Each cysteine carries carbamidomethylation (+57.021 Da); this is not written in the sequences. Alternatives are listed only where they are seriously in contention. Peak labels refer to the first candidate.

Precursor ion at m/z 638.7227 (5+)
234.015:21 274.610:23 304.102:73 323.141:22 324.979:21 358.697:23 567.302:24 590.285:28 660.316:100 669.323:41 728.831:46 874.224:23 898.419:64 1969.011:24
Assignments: 898.42 is y8+ | 728.83 is y13++ | 590.29 is b10++ | 669.32 is b12++ | 660.32 is b12-H2O++
Peptide candidates:
- ALSDHHIYLEGTLLK[+42.0106]PNM[+15.9949]VTPGHACTQK - 0.60

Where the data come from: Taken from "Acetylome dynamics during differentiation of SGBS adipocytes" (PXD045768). The analysed material came from Homo sapiens. Recorded for this sample: strain: SGBS; material: differentiating adipocytes (cells); treatment: adipogenic differentiation; extract: acetyl-lysine immunoaffinity enriched peptides. The peptides result from digestion with trypsin. Spectra were acquired on Q Exactive HF.